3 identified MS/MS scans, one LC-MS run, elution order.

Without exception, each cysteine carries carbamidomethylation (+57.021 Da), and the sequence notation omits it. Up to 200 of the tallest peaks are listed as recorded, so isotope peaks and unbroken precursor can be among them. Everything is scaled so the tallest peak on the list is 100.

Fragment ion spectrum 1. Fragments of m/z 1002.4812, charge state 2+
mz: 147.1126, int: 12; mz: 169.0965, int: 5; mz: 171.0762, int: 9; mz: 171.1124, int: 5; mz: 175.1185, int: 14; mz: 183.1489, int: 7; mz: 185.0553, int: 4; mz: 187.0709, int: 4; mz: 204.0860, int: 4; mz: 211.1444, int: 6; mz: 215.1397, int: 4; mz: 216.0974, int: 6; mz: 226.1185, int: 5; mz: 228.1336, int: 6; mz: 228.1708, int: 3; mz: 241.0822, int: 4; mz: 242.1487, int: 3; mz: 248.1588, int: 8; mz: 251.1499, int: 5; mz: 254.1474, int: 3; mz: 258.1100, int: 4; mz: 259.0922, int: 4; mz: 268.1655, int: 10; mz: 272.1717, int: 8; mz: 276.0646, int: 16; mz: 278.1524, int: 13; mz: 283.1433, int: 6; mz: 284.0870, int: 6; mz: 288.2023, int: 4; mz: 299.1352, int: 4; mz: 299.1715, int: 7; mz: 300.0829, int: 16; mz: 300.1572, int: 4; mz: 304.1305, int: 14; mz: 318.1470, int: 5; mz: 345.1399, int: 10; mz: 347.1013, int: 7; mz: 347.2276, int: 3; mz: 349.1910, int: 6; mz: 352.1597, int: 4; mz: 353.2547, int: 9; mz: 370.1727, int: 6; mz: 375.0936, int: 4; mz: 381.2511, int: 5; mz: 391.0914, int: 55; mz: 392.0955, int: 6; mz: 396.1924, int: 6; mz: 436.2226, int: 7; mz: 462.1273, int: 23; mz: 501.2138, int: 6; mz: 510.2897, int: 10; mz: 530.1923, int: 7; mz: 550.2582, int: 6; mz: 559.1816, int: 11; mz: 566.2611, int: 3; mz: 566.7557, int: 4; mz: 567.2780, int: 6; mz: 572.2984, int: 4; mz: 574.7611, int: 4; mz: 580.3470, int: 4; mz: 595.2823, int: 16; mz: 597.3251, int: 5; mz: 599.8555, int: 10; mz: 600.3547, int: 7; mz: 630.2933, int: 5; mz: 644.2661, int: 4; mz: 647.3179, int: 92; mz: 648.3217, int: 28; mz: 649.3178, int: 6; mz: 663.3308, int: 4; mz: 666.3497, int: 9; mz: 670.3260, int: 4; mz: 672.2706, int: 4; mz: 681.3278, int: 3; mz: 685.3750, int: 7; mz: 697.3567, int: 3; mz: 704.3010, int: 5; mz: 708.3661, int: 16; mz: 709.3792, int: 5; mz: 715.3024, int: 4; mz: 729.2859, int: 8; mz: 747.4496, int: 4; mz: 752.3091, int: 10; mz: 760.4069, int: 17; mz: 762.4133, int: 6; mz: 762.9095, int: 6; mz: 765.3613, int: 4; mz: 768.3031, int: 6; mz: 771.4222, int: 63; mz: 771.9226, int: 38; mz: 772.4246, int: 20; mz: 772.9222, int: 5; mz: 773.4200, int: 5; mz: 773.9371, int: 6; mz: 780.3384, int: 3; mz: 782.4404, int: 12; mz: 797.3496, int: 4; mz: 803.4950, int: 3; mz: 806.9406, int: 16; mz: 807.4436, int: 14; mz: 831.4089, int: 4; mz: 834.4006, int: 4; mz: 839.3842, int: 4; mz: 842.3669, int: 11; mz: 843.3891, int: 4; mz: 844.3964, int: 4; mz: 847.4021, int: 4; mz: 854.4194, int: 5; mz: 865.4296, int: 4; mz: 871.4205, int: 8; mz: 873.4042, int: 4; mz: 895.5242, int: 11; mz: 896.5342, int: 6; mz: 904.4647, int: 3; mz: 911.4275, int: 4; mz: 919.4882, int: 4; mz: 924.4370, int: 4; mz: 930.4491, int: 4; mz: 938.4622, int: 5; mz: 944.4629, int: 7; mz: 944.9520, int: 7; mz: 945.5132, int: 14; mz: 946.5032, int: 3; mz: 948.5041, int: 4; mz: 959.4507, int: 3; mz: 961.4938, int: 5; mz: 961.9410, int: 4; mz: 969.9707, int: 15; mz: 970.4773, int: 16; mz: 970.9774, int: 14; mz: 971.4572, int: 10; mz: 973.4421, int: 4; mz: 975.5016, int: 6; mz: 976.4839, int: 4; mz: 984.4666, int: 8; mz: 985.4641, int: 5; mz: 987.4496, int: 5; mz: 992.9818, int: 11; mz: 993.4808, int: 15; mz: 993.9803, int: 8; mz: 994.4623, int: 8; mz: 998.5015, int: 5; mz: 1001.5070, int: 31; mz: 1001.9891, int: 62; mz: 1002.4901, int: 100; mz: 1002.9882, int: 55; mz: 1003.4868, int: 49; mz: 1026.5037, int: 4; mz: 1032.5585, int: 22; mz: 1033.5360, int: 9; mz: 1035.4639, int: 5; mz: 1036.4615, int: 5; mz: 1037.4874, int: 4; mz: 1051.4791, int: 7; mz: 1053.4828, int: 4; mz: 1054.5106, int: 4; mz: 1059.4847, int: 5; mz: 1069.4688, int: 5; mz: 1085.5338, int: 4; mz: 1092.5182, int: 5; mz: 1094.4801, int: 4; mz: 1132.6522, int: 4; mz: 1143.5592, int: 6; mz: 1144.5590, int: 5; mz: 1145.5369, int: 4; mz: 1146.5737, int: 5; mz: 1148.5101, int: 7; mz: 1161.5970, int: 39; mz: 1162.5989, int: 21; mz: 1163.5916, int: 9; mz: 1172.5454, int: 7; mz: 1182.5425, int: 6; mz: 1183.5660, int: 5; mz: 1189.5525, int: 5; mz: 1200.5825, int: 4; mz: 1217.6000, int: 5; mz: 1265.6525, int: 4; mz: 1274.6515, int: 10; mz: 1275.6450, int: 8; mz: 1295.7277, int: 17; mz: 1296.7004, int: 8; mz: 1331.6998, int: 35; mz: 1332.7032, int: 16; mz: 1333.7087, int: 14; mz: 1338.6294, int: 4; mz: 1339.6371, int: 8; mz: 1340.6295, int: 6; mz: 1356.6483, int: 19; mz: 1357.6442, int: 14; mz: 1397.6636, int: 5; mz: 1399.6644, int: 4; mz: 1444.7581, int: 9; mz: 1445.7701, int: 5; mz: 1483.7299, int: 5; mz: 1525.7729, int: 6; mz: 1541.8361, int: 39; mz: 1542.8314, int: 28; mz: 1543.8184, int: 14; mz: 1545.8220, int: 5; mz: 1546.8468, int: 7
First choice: DCDAPLGIESGKIPNSAMK as its M+1 isotope (very strong)
Calculated monoisotopic mass: 2001.9500 Da
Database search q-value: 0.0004
Annotation: 147.11 = y1; 169.10 = internal AP; 171.11 = internal LG; 183.15 = internal PL-28; 187.07 = internal DA; 211.14 = internal PL; 268.17 = internal PLG; 276.06 = b2; 278.15 = y2; 299.14 = internal PNS; 300.16 = internal GIE; 347.10 = internal CDA; 349.19 = y3; 370.17 = internal PNSA; 381.25 = internal PLGI; 391.09 = b3; 392.10 = b3 M+1; 436.22 = y4; 462.13 = b4; 501.21 = internal PNSAM; 510.29 = internal PLGIE; 550.26 = y5; 559.18 = b5; 572.30 = y11-18^2; 597.33 = internal PLGIES; 630.29 = y6-17; 644.27 = a6; 647.32 = y6; 648.32 = y6 M+1; 666.35 = y13^2; 672.27 = b6; 729.29 = b7; 760.41 = y7; 762.41 = y15-18^2; 762.91 = y15-17^2; 771.42 = y15^2; 771.92 = y15^2 M+1; 772.42 = y15^2 M+2; 772.92 = y15^2 M+3; 806.94 = y16^2; 807.44 = y16^2 M+1; 842.37 = b8; 944.46 = y18^2; 945.51 = y9; 992.98 = p-18^2; 993.48 = p-18^2 M+1; 993.98 = p-18^2 M+2; 1032.56 = y10; 1161.60 = y11; 1162.60 = y11 M+1; 1331.70 = y13; 1332.70 = y13 M+1; 1333.71 = y13 M+2; 1338.63 = b13-18; 1339.64 = b13-17; 1340.63 = b13-17 M+1; 1356.65 = b13; 1357.64 = b13 M+1; 1541.84 = y15; 1542.83 = y15 M+1

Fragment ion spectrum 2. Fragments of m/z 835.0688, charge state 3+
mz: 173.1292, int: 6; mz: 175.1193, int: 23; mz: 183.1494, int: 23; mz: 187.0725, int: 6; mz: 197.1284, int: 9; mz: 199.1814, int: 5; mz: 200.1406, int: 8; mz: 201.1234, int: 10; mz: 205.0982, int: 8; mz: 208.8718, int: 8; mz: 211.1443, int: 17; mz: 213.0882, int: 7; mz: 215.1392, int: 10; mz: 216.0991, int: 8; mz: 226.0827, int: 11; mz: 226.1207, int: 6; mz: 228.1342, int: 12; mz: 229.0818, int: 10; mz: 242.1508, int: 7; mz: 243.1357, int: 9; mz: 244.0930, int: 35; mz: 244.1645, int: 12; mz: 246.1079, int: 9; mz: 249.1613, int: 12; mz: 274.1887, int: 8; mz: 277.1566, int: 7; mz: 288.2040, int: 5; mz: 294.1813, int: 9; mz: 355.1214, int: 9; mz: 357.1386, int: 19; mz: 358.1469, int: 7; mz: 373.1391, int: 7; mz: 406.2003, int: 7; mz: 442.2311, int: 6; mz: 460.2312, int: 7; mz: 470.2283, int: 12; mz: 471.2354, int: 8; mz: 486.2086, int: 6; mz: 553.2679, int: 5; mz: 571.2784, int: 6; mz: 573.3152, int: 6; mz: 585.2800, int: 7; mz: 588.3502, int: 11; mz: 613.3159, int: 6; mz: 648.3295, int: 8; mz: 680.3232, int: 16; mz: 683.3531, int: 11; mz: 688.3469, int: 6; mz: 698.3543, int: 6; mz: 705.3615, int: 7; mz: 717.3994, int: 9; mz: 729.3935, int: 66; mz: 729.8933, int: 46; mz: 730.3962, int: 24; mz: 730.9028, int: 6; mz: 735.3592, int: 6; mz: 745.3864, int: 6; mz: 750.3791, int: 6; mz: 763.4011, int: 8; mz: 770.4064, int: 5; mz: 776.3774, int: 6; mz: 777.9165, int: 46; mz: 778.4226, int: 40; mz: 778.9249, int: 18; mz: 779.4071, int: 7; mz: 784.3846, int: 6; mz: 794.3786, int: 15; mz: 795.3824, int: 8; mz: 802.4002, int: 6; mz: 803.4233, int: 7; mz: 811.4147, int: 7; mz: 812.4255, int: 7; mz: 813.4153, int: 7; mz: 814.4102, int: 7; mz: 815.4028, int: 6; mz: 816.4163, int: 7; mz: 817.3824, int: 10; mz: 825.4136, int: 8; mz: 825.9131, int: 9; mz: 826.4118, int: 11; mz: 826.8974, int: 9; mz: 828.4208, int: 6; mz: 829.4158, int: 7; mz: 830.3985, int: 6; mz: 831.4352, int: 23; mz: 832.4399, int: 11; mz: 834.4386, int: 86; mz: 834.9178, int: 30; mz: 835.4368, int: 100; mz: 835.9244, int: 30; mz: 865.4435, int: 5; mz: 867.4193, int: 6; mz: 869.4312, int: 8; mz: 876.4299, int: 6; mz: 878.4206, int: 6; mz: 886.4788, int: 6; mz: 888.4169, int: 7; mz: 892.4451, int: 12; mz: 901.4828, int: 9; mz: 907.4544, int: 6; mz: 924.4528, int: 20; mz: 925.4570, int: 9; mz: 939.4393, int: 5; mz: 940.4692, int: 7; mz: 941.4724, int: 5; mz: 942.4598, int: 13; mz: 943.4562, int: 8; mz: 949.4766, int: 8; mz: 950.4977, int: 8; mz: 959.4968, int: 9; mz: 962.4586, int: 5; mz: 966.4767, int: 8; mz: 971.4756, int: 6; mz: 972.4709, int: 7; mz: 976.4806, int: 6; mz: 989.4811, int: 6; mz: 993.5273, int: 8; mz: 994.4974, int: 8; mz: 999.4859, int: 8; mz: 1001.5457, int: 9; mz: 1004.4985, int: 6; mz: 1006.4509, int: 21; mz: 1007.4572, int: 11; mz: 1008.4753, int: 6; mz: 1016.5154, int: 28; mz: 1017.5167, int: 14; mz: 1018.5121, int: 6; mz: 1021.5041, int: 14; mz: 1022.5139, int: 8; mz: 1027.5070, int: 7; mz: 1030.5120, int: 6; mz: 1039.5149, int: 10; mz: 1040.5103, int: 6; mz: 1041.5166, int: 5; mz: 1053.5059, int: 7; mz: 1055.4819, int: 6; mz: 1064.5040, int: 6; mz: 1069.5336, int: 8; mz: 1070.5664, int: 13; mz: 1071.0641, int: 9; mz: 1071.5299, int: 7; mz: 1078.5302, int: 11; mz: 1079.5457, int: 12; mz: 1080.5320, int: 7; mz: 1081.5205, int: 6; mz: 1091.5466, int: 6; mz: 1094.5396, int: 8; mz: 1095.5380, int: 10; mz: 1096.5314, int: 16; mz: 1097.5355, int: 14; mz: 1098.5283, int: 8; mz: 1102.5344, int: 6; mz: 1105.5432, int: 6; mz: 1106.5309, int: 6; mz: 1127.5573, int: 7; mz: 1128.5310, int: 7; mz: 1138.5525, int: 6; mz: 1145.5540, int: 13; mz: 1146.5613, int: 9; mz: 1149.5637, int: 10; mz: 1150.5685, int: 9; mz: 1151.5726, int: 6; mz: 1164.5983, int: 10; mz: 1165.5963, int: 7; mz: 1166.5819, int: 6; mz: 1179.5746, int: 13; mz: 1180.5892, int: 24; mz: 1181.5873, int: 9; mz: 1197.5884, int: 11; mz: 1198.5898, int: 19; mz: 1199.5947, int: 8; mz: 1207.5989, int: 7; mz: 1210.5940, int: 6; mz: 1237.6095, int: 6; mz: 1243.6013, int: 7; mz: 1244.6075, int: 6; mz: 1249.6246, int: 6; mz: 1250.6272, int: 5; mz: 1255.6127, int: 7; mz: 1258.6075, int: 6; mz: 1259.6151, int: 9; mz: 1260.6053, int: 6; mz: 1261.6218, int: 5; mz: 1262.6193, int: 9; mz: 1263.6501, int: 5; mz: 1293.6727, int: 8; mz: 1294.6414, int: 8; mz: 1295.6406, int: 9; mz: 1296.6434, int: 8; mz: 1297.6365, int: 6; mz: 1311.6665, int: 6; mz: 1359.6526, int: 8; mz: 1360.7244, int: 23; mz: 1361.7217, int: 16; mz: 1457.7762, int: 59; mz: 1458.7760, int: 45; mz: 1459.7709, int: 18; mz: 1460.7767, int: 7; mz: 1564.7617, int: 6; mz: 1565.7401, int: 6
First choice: FGETSKIEFGFNEGQNENTVVR as its M+1 isotope (very strong)
Calculated monoisotopic mass: 2501.1823 Da
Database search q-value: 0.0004
Annotation: 175.12 = y1; 205.10 = b2; 274.19 = y2; 588.35 = y5; 717.40 = y6; 745.39 = b7-18; 763.40 = b7; 814.41 = y7-17; 831.44 = y7; 832.44 = y7 M+1; 892.45 = b8; 942.46 = y8-17; 943.46 = y8-17 M+1; 959.50 = y8; 999.49 = y9-17; 1006.45 = b18-17^2; 1016.52 = y9; 1017.52 = y9 M+1; 1018.51 = y9 M+2; 1021.50 = b9-18; 1022.51 = b9-18 M+1; 1039.51 = b9; 1040.51 = b9 M+1; 1041.52 = b9 M+2; 1078.53 = b10-18; 1096.53 = b10; 1097.54 = b10 M+1; 1127.56 = y10-18; 1128.53 = y10-17; 1145.55 = y10; 1146.56 = y10 M+1; 1149.56 = y20^2; 1243.60 = b11; 1244.61 = b11 M+1; 1259.62 = y11

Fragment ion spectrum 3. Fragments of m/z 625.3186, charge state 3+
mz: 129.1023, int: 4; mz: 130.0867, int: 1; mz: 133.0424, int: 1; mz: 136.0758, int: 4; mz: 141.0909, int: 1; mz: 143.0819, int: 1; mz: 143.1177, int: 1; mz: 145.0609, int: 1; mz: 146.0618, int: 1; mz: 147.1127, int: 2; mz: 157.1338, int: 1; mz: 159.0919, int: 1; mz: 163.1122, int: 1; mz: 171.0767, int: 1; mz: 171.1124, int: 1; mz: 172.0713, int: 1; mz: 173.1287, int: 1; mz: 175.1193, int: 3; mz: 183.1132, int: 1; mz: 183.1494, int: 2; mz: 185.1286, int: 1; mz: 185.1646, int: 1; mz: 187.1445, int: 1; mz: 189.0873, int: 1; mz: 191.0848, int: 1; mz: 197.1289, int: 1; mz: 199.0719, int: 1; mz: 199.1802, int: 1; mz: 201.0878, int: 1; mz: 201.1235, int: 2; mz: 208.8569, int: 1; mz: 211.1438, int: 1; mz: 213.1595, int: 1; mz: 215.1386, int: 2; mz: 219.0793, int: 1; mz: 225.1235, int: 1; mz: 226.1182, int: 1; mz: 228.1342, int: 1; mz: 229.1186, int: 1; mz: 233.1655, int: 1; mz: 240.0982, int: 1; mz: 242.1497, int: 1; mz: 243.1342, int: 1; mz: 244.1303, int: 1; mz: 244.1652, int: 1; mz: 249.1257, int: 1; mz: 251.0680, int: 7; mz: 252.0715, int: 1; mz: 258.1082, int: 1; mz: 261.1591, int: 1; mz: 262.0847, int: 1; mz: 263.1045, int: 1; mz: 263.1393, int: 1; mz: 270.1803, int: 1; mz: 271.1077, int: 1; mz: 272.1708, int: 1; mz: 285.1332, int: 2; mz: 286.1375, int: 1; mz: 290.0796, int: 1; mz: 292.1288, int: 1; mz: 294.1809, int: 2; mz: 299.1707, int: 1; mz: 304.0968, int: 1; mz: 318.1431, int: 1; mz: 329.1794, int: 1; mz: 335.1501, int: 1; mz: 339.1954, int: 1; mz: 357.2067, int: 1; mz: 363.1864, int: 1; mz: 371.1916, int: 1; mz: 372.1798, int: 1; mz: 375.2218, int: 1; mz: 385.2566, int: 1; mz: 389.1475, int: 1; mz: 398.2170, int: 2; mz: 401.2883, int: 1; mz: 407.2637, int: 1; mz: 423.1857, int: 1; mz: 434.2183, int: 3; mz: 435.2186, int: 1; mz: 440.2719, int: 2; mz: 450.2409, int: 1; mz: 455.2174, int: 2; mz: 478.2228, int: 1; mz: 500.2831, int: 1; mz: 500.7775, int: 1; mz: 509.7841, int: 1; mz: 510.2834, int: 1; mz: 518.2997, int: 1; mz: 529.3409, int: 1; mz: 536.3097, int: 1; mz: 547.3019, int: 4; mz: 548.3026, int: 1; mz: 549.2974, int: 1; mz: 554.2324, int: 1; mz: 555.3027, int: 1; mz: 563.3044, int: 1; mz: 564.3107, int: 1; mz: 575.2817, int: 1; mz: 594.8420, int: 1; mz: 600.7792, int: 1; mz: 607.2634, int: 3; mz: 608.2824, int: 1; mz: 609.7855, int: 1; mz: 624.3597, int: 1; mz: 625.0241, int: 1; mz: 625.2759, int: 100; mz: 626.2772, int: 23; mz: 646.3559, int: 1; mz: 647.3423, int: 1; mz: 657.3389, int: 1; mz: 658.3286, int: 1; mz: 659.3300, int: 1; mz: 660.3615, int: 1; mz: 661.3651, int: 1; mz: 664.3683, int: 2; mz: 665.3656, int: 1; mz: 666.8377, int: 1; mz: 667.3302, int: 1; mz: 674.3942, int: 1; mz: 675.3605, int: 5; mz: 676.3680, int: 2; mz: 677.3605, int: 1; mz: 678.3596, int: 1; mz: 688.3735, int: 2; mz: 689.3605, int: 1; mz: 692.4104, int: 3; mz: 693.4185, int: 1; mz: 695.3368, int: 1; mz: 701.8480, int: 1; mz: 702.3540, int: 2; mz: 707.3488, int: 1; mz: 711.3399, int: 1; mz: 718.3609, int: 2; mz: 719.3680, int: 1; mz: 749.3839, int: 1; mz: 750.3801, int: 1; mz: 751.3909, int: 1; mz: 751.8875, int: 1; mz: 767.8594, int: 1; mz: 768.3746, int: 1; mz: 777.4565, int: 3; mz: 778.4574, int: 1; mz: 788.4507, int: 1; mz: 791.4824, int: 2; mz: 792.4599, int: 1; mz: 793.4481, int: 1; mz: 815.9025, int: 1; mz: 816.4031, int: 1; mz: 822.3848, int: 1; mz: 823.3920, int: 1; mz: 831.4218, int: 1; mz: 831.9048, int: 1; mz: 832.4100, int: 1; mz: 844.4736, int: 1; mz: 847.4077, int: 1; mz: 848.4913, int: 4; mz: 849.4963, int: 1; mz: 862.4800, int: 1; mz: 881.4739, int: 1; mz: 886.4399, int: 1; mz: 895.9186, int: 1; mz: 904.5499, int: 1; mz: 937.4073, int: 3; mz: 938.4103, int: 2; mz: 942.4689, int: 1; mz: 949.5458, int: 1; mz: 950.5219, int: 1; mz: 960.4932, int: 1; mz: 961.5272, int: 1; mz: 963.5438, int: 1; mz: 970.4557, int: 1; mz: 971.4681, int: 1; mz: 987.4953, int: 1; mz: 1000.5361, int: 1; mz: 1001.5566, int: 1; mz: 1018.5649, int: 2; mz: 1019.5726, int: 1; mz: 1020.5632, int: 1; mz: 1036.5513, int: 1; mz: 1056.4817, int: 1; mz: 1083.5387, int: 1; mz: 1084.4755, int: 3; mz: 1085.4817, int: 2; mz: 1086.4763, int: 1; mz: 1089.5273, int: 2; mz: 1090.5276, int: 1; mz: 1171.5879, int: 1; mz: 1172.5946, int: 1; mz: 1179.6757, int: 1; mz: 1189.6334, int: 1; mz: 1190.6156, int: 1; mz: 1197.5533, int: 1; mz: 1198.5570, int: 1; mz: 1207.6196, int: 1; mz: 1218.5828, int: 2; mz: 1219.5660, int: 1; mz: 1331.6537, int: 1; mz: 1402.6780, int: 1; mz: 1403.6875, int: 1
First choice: KGTLCFDDFLQIVCR as its M+2 isotope (strong)
Calculated monoisotopic mass: 1870.9070 Da
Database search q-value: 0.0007
Annotation: 133.04 = imm C(cam); 175.12 = y1; 335.15 = y2; 434.22 = y3; 435.22 = y3 M+1; 547.30 = y4; 548.30 = y4 M+1; 658.33 = y5-17; 659.33 = y5-17 M+1; 675.36 = y5; 676.37 = y5 M+1; 707.35 = b6; 711.34 = b12-17^2; 788.45 = y6; 822.38 = b7; 823.39 = b7 M+1; 937.41 = b8; 938.41 = b8 M+1; 1056.48 = a9; 1084.48 = b9; 1085.48 = b9 M+1; 1086.48 = b9 M+2; 1197.55 = b10; 1198.56 = b10 M+1
Looks chimeric with: MSSTFIGNSTAIQELFK [z=3] - 147.11 = y1; 219.08 = b2; 294.18 = y2; 407.26 = y3; 536.31 = y4; 554.23 = b5; 664.37 = y5; 848.49 = y7

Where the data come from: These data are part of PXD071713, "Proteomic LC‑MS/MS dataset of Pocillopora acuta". The material is from Pocillopora acuta. Conditions of this sample: material: whole larvae (pool of 10); time: stage 4 settler. The protease used was trypsin. Fragmentation by HCD; spectra measured on Q Exactive HF.